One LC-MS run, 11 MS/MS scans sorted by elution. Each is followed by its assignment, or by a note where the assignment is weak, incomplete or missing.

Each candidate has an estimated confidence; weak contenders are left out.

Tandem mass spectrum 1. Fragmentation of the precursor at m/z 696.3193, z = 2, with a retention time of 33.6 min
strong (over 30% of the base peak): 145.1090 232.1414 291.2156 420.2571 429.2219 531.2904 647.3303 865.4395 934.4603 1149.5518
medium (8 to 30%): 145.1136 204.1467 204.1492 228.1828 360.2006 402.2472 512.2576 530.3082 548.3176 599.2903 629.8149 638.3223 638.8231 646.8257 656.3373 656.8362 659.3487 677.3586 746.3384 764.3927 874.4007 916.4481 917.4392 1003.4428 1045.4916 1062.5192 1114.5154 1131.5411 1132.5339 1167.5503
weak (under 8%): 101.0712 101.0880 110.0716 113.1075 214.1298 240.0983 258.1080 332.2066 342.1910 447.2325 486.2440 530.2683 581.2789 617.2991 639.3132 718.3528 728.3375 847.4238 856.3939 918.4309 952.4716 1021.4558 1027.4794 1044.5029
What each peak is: 291.2156 (y1); 420.2571 (y2); 548.3176 (y3); 677.3586 (y4); 764.3927 (y5); 865.4395 (y6); 232.1414 (b1); 360.2006 (b2); 402.2472 (y2-H2O); 530.3082 (y3-H2O); 531.2904 (y3-NH3); 659.3487 (y4-H2O); 847.4238 (y6-H2O); 934.4603 (y7-H3PO4); 1062.5192 (y8-H3PO4); 342.1910 (b2-H2O); 429.2219 (b3-H3PO4); 530.2683 (b4-H3PO4); 617.2991 (b5-H3PO4); 746.3384 (b6-H3PO4); 874.4007 (b7-H3PO4); 1003.4428 (b8-H3PO4); 204.1467 (a1); 332.2066 (a2); 647.3303 (prec-H3PO4++); 240.0983 (internal-EQ-H2O); 258.1080 (internal-EQ); 101.0712 (imm(Q)); 145.1090 (intact tag)
Proposed peptides:
#1 (itraq4)-SQS(ph)TSEQEK(itraq4) (confidence 0.50)
#2 (itraq4)-SQST(ph)SEQEK(itraq4) (confidence 0.45)
The peaks do not settle the modification site.
Taxon: Mus musculus
Observed mass: 1390.624 Da

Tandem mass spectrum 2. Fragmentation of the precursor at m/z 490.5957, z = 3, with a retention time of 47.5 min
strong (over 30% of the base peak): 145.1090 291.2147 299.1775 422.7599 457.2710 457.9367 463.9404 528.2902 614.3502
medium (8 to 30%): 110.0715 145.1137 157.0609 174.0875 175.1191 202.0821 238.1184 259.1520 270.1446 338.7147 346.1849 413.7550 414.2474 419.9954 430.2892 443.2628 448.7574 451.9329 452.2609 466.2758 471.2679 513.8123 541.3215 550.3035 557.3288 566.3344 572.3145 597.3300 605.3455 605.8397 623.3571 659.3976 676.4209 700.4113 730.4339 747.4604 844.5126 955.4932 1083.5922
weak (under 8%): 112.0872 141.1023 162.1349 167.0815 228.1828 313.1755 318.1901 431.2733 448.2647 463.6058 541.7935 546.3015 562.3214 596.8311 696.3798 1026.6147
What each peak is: 291.2147 (y1); 676.4209 (y4); 338.7147 (y4++); 747.4604 (y5); 844.5126 (y6); 422.7599 (y6++); 259.1520 (b1); 346.1849 (b2); 430.2892 (y2-NH3); 659.3976 (y4-NH3); 730.4339 (y5-NH3); 413.7550 (y6-H2O++); 414.2474 (y6-NH3++); 457.2710 (y7-H3PO4++); 1026.6147 (y8-H3PO4); 513.8123 (y8-H3PO4++); 557.3288 (y9-H3PO4++); 528.2902 (b4-H3PO4); 696.3798 (b6-H3PO4); 318.1901 (a2); 431.2733 (a3); 457.9367 (prec-H3PO4+++); 270.1446 (internal-PAT); 112.0872 (imm(R-NH3)); 145.1090 (intact tag)
Proposed peptides:
#1 (itraq4)-NSLS(ph)PATQRK(itraq4) (confidence 0.99)
Mods: an iTRAQ 4-plex tag on the N-terminus, phosphorylation on S4 and an iTRAQ 4-plex tag on K10
Matched intensity: 53%
Taxon: Mus musculus
Observed mass: 1468.765 Da

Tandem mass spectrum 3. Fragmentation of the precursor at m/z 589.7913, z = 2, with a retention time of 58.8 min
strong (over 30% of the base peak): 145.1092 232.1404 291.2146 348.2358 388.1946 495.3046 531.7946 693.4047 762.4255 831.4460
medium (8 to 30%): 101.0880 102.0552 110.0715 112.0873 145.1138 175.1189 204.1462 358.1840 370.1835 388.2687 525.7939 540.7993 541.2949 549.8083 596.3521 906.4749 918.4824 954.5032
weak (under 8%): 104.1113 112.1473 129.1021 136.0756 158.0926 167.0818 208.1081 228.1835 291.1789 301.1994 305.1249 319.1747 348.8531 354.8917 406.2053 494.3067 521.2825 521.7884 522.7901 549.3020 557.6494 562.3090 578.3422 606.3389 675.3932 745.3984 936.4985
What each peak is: 291.2146 (y1); 348.2358 (y2); 495.3046 (y3); 596.3521 (y4); 693.4047 (y5); 232.1404 (b1); 319.1747 (b2); 578.3422 (y4-H2O); 675.3932 (y5-H2O); 762.4255 (y6-H3PO4); 388.1946 (b3-H3PO4); 204.1462 (a1); 291.1789 (a2); 540.7993 (prec-H3PO4++); 145.1092 (intact tag)
Proposed peptides:
#1 (itraq4)-SSS(ph)PTFGK(itraq4) (confidence 0.99)
Mods: an iTRAQ 4-plex tag on the N-terminus, phosphorylation on S3 and an iTRAQ 4-plex tag on K8
Matched intensity: 58%
Taxon: Mus musculus
Observed mass: 1177.568 Da

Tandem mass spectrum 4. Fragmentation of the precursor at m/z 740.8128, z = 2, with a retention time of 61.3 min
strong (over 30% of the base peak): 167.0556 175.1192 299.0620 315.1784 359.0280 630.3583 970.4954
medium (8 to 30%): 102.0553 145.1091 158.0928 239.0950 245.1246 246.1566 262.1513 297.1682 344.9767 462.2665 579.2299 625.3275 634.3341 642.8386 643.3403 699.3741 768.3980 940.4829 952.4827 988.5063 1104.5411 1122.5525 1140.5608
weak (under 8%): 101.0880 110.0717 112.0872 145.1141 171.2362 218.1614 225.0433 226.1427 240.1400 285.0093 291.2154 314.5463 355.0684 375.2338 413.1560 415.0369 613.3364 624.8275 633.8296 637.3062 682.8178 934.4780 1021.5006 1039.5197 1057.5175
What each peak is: 175.1192 (y1); 262.1513 (y2); 375.2338 (y3); 462.2665 (y4); 630.3583 (y6); 246.1566 (b1); 413.1560 (b2); 158.0928 (y1-NH3); 245.1246 (y2-NH3); 613.3364 (y6-NH3); 699.3741 (y7-H3PO4); 970.4954 (y10-H3PO4); 315.1784 (b2-H3PO4); 579.2299 (b4-H2O); 218.1614 (a1); 112.0872 (imm(R-NH3)); 145.1091 (intact tag)
Proposed peptides:
#1 (itraq4)-TS(ph)PSSS(ph)PASLSR (confidence 0.75)
#2 (itraq4)-TS(ph)PS(ph)SSPASLSR (confidence 0.20)
The peaks do not settle the modification site.
Taxon: Mus musculus
Observed mass: 1479.611 Da

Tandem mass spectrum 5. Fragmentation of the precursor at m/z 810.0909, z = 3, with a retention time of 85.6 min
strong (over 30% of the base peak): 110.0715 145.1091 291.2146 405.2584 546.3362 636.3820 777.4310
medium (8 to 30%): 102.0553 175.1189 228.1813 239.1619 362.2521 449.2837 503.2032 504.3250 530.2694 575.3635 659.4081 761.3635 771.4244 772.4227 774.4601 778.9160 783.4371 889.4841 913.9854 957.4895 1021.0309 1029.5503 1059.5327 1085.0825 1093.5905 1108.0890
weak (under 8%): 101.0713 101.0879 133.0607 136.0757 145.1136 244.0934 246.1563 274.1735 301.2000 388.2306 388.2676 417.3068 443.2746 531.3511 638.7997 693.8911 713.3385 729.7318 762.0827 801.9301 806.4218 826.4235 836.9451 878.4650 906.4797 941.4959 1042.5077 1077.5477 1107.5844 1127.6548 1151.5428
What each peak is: 291.2146 (y1); 405.2584 (y2); 504.3250 (y3); 575.3635 (y4); 774.4601 (y6); 889.4841 (y7); 636.3820 (y10++); 693.8911 (y11++); 801.9301 (y13++); 417.3068 (b1); 531.3511 (b2); 659.4081 (b3); 388.2306 (y2-NH3); 957.4895 (y16-H3PO4++); 1059.5327 (b7-H3PO4); 530.2694 (b7-H3PO4++); 778.9160 (b11-H3PO4++); 878.4650 (b13-H3PO4++); 913.9854 (b14-H3PO4++); 777.4310 (prec-H3PO4+++); 101.0713 (imm(Q)); 102.0553 (imm(E)); 145.1091 (intact tag)
Proposed peptides:
#1 (itraq4)-K(itraq4)NQS(ph)SEDILRDAQAVNK(itraq4) (confidence 0.85)
#2 (itraq4)-K(itraq4)NQSS(ph)EDILRDAQAVNK(itraq4) (confidence 0.10)
The peaks do not settle the modification site.
Mods: an iTRAQ 4-plex tag on the N-terminus, an iTRAQ 4-plex tag on K1, phosphorylation on S4 and an iTRAQ 4-plex tag on K17
Matched intensity: 51%
Observed mass: 2427.251 Da

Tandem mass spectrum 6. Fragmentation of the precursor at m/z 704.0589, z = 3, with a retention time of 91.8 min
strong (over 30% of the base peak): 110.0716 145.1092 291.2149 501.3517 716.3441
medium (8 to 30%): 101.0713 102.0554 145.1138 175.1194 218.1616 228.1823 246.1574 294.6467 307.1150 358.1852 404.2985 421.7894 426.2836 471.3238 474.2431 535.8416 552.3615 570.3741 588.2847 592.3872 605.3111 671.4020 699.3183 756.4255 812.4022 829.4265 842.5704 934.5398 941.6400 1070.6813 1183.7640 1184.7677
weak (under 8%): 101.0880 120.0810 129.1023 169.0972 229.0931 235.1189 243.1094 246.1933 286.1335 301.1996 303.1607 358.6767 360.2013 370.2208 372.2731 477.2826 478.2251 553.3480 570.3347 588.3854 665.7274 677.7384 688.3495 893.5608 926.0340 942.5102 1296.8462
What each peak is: 291.2149 (y1); 404.2985 (y2); 501.3517 (y3); 246.1574 (b1); 360.2013 (b2); 474.2431 (b3); 588.2847 (b4); 716.3441 (b5); 829.4265 (b6); 942.5102 (b7); 570.3741 (y4-H3PO4); 842.5704 (y5-H3PO4); 421.7894 (y5-H3PO4++); 941.6400 (y6-H3PO4); 471.3238 (y6-H3PO4++); 1070.6813 (y7-H3PO4); 535.8416 (y7-H3PO4++); 1183.7640 (y8-H3PO4); 592.3872 (y8-H3PO4++); 1296.8462 (y9-H3PO4); 699.3183 (b5-NH3); 812.4022 (b6-NH3); 756.4255 (b11-H3PO4++); 218.1616 (a1); 688.3495 (a5); 671.4020 (prec-H3PO4+++); 229.0931 (internal-NN); 243.1094 (internal-NQ); 372.2731 (internal-VK(itraq4)); 101.0713 (imm(Q)); 102.0554 (imm(E)); 145.1092 (intact tag); 1184.7677 (y8-H3PO4 isotope)
Proposed peptides:
#1 (itraq4)-TNNNQILEVK(itraq4)S(ph)PIK(itraq4) (confidence 0.99)
Mods: an iTRAQ 4-plex tag on the N-terminus, an iTRAQ 4-plex tag on K10, phosphorylation on S11 and an iTRAQ 4-plex tag on K14
Matched intensity: 72%
Taxon: Mus musculus
Observed mass: 2109.155 Da

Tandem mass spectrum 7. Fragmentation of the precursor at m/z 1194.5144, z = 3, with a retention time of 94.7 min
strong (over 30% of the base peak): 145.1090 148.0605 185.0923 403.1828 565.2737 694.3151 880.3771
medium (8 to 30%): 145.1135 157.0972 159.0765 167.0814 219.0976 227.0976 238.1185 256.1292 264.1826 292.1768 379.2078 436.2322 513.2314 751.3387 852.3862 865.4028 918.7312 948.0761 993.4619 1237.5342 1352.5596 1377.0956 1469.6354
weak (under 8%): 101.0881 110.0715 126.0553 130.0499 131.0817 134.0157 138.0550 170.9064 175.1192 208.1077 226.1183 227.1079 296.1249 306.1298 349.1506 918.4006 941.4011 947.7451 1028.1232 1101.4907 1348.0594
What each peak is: 148.0605 (y1); 219.0976 (y2); 306.1298 (y3); 403.1828 (y4); 292.1768 (b1); 379.2078 (b2); 436.2322 (b3); 565.2737 (b4); 694.3151 (b5); 751.3387 (b6); 880.3771 (b7); 993.4619 (b8); 1237.5342 (b10); 1352.5596 (b11); 130.0499 (y1-H2O); 513.2314 (y5-H2O); 1377.0956 (b22-H3PO4++); 264.1826 (a1); 852.3862 (a7); 131.0817 (internal-GT-CO); 157.0972 (internal-PS-CO); 159.0765 (internal-GT); 167.0814 (internal-PS-H2O); 185.0923 (internal-PS); 226.1183 (internal-QP); 238.1185 (internal-PSA-H2O); 256.1292 (internal-PSA); 145.1090 (intact tag)
Proposed peptides:
#1 (itraq4)-FSGEEGEIEDDES(ph)GTENREEK(itraq4)DSLQPSAE (confidence 0.50)
#2 (itraq4)-FSGEEGEIEDDESGT(ph)ENREEK(itraq4)DSLQPSAE (confidence 0.30)
#3 (itraq4)-FSGEEGEIEDDESGTENREEK(itraq4)DS(ph)LQPSAE (confidence 0.20)
The peaks do not settle the modification site.
Taxon: Mus musculus
Observed mass: 3580.521 Da

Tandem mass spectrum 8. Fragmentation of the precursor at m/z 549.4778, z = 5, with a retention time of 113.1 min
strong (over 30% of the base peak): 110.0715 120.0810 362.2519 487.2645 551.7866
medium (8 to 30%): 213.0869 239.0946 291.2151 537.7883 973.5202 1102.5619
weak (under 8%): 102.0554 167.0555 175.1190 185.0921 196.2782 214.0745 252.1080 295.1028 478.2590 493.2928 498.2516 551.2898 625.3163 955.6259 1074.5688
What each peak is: 291.2151 (y1); 362.2519 (y2); 493.2928 (y3); 498.2516 (y7++); 973.5202 (b7); 487.2645 (b7++); 1102.5619 (b8); 551.7866 (b8++); 625.3163 (b9++); 478.2590 (b7-H2O++); 1074.5688 (a8); 185.0921 (internal-PD-CO); 213.0869 (internal-PD); 252.1080 (internal-HN); 102.0554 (imm(E)); 110.0715 (imm(H)); 120.0810 (imm(F))
Proposed peptides:
#1 (itraq4)-LRFPAEDEFPDLSSHNNHMAK(itraq4) (confidence 0.90)
Mods: an iTRAQ 4-plex tag on the N-terminus and an iTRAQ 4-plex tag on K21
Matched intensity: 85%
Taxon: Mus musculus
Observed mass: 2742.353 Da

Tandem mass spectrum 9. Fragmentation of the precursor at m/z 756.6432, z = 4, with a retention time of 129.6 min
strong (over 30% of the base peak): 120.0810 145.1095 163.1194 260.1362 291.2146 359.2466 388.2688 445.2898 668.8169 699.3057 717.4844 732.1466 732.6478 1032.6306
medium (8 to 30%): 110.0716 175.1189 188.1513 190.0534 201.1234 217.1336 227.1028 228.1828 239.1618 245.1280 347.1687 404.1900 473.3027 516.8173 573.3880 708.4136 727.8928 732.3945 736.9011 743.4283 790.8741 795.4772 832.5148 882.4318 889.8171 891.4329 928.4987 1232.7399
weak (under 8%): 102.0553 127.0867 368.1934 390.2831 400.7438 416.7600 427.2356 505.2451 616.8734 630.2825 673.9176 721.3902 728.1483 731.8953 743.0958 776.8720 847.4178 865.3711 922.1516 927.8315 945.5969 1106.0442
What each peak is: 291.2146 (y1); 388.2688 (y2); 445.2898 (y3); 717.4844 (y4); 359.2466 (y4++); 832.5148 (y5); 416.7600 (y5++); 945.5969 (y6); 473.3027 (y6++); 1032.6306 (y7); 516.8173 (y7++); 1232.7399 (y9); 616.8734 (y9++); 795.4772 (y12++); 743.0958 (y18+++); 922.1516 (y23+++); 260.1362 (b1); 347.1687 (b2); 404.1900 (b3); 630.2825 (b5); 699.3057 (b6-H3PO4); 505.2451 (b9-H3PO4++); 668.8169 (b12-H3PO4++); 790.8741 (b14-H3PO4++); 847.4178 (b15-H3PO4++); 732.1466 (prec-H3PO4++++); 201.1234 (internal-LS); 217.1336 (internal-PF-CO); 227.1028 (internal-PE); 245.1280 (internal-PF); 102.0553 (imm(E)); 120.0810 (imm(F)); 145.1095 (intact tag); 732.3945 (prec-H3PO4++++ isotope); 732.6478 (prec-H3PO4++++ 2nd isotope)
Proposed peptides:
#1 (itraq4)-DSGPES(ph)PGRTPEPFLSLSLDK(itraq4)GPK(itraq4) (confidence 0.98)
Mods: an iTRAQ 4-plex tag on the N-terminus, phosphorylation on S6, an iTRAQ 4-plex tag on K21 and an iTRAQ 4-plex tag on K24
Matched intensity: 70%
Taxon: Mus musculus
Observed mass: 3022.544 Da

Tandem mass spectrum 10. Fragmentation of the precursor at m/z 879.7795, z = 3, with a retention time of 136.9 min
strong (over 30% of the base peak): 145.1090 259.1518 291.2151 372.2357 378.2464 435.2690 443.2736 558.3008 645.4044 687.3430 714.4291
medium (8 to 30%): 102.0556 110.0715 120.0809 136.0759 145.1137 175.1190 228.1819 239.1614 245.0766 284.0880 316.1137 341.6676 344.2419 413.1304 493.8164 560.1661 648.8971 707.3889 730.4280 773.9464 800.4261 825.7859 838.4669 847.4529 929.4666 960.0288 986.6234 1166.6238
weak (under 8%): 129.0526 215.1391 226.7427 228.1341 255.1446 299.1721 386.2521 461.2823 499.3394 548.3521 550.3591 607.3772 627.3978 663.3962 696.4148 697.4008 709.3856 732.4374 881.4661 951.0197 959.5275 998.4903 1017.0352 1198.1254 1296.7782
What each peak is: 291.2151 (y1); 378.2464 (y2); 435.2690 (y3); 548.3521 (y4); 645.4044 (y5); 259.1518 (b1); 372.2357 (b2); 443.2736 (b3); 558.3008 (b4); 687.3430 (b5); 800.4261 (b6); 929.4666 (b7); 627.3978 (y5-H2O); 714.4291 (y6-H3PO4); 986.6234 (y7-H3PO4); 493.8164 (y7-H3PO4++); 550.3591 (y8-H3PO4++); 607.3772 (y9-H3PO4++); 998.4903 (b8-H2O); 344.2419 (a2); 228.1341 (internal-NL); 245.0766 (internal-DE); 316.1137 (internal-ADE); 102.0556 (imm(E)); 136.0759 (imm(Y)); 145.1090 (intact tag)
Proposed peptides:
#1 (itraq4)-NLADEIESYM(ox)NLK(itraq4)S(ph)PLGSK(itraq4) (confidence 0.99)
Mods: an iTRAQ 4-plex tag on the N-terminus, oxidation on M10, an iTRAQ 4-plex tag on K13, phosphorylation on S14 and an iTRAQ 4-plex tag on K19
Matched intensity: 65%
Taxon: Mus musculus
Observed mass: 2636.317 Da

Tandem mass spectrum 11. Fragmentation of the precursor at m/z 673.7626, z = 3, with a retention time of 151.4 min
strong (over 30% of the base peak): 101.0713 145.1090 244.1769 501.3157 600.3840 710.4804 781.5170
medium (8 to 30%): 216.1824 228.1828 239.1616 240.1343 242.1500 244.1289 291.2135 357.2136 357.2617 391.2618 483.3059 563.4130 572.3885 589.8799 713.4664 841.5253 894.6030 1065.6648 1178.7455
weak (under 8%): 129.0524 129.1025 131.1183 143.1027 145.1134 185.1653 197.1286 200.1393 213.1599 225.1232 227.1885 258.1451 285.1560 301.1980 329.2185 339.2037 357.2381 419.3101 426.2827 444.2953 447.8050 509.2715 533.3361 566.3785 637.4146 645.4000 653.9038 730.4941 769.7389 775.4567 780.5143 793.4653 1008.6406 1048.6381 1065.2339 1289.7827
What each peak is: 291.2135 (y1); 563.4130 (y2); 710.4804 (y3); 781.5170 (y4); 391.2618 (y4++); 894.6030 (y5); 447.8050 (y5++); 1008.6406 (y6); 1065.6648 (y7); 533.3361 (y7++); 1178.7455 (y8); 589.8799 (y8++); 653.9038 (y9++); 244.1769 (b1); 357.2617 (b2); 444.2953 (b3); 501.3157 (b4); 600.3840 (b5); 713.4664 (b6); 841.5253 (b7); 1048.6381 (y7-NH3); 1289.7827 (y9-NH3); 645.4000 (y9-NH3++); 426.2827 (b3-H2O); 483.3059 (b4-H2O); 216.1824 (a1); 572.3885 (a5); 185.1653 (internal-VL-CO); 213.1599 (internal-VL); 240.1343 (internal-ISG-H2O); 242.1500 (internal-LQ); 244.1289 (internal-SGV); 258.1451 (internal-ISG); 285.1560 (internal-LGN); 357.2136 (internal-ISGV); 101.0713 (imm(Q)); 145.1090 (intact tag)
Proposed peptides:
#1 (itraq4)-VISGVLQLGNIAFK(itraq4)K(itraq4) (confidence 0.99)
Mods: an iTRAQ 4-plex tag on the N-terminus, an iTRAQ 4-plex tag on K14 and an iTRAQ 4-plex tag on K15
Matched intensity: 87%
Taxon: Mus musculus
Observed mass: 2018.266 Da

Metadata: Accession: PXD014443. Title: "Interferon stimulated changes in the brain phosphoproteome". Sample organism: Mus musculus. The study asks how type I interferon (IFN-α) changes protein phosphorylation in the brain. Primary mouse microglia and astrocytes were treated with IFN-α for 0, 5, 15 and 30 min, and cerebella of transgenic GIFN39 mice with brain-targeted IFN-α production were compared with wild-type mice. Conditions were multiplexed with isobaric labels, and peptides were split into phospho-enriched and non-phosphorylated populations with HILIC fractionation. Experimental condition: material: primary astrocytes; extract: singly phosphorylated peptides; fraction: 2. Cleavage enzyme: trypsin. Tandem mass spectra were obtained on Q Exactive.